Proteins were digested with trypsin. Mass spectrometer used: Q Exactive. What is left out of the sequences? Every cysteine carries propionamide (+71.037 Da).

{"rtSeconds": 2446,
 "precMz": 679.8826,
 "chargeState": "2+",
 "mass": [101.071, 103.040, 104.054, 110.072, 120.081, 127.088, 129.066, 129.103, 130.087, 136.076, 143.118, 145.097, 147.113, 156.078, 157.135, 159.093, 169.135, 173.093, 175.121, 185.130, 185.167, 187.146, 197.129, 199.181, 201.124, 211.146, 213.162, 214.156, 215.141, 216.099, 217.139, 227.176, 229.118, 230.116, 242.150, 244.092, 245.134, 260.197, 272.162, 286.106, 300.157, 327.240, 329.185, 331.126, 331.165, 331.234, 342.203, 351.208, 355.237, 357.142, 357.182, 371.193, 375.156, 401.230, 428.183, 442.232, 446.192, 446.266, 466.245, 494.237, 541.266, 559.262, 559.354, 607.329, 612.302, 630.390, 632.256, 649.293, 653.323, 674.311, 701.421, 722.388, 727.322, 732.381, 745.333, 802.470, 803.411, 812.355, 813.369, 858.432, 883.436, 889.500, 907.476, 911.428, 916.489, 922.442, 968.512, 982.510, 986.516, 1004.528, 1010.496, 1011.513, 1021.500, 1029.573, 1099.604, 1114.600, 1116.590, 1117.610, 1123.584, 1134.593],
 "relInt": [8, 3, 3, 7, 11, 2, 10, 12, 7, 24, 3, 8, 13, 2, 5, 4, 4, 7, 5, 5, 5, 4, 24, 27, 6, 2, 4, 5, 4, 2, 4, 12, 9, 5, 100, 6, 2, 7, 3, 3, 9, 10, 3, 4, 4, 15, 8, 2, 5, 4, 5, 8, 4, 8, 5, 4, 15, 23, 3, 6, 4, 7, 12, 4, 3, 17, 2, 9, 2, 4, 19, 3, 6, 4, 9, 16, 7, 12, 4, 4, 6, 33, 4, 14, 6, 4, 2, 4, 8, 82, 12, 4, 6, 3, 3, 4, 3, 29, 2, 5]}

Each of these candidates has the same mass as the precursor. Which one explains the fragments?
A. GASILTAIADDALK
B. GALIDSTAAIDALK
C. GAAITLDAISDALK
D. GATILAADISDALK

B. Matching b and y ions: 7 for A, 13 for B, 5 for C and 6 for D.

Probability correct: 99%
What each peak is: 101.071: a2, 129.066: b2, 129.103: y1-H2O, 130.087: y1-NH3, 145.097: int(TA-CO), 147.113: y1, 157.135: int(AL-CO), 173.093: int(TA), 185.130: int(AL), 199.181: int(LI-CO), 201.124: int(ID-CO), 214.156: a3, 227.176: int(LI), 229.118: int(ID), 242.150: b3, 260.197: y2, 300.157: int(AID), 327.240: a4, 331.234: y3, 342.203: int(LID), 355.237: b4, 371.193: int(AAID), 446.266: y4, 630.390: y6, 701.421: y7, 802.470: y8, 889.500: y9, 986.516: y10-H2O, 1004.528: y10, 1099.604: y11-H2O, 1117.610: y11
Looks chimeric with: RYEAEYVVILAGDHIYK [z=3] - 649.293: b5, 803.411: y7, 812.355: b6, 911.428: b7, 916.489: y8, 1010.496: b8, 1029.573: y9, 1123.584: b9